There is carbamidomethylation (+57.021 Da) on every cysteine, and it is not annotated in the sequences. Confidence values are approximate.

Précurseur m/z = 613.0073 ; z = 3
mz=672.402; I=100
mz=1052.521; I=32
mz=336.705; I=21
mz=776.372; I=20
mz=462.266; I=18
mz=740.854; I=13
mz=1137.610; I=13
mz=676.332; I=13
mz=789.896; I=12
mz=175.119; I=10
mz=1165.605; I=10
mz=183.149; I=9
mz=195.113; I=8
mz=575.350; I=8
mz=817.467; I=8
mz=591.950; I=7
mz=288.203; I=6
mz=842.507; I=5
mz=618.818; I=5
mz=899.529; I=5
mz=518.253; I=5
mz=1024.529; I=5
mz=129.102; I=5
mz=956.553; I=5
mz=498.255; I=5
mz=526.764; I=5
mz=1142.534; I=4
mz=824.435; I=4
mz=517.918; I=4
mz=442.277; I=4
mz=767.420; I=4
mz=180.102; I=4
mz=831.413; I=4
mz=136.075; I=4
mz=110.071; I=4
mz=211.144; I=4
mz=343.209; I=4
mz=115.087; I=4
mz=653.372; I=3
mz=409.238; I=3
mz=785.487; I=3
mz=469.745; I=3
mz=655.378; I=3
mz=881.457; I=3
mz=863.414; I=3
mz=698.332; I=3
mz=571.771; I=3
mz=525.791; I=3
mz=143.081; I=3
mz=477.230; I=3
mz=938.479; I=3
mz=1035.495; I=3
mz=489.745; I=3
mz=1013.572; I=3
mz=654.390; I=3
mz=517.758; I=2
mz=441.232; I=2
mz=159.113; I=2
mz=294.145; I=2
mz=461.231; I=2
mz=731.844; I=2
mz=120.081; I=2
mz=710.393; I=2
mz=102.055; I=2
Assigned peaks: 175.12 (y1+); 462.27 (y4+); 575.35 (y5+); 672.40 (y6+); 336.71 (y6++); 785.49 (y7+); 842.51 (y8+); 899.53 (y9+); 956.55 (y10+); 1013.57 (y11+); 343.21 (b3+); 442.28 (b4+); 653.37 (b6+); 710.39 (b7+); 767.42 (b8+); 824.44 (b9+); 881.46 (b10+); 441.23 (b10++); 938.48 (b11+); 469.75 (b11++); 498.26 (b12++); 1052.52 (b13+); 526.76 (b13++); 1165.61 (b14+); 654.39 (y6-H2O+); 655.38 (y6-NH3+); 461.23 (b11-NH3++); 489.75 (b12-NH3++); 1035.50 (b13-NH3+); 517.76 (b13-H2O++); 518.25 (b13-NH3++); 159.11 (a2+); 1024.53 (a13+); 1137.61 (a14+); 183.15 (internal LP-CO); 211.14 (internal LP)
Assignment: SVRVPNGGGGGGGLPISTVR 99%
Modified residues: none
Molecular formula: C77H133N27O25
Calculated mass: 1835.9966 Da
Intensity explained: 67%
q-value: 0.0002
Order taken from the database: S1-R3, P5-N6, S17-V19

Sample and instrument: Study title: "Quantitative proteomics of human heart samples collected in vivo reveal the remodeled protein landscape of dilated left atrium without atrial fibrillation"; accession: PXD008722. Species: Homo sapiens. Recorded for this sample: material: right atrium biopsy; clinical group: mitral valve regurgitation; fraction: 1. Proteins were cut into peptides with trypsin. Instrument = Q Exactive; fragmentation = HCD.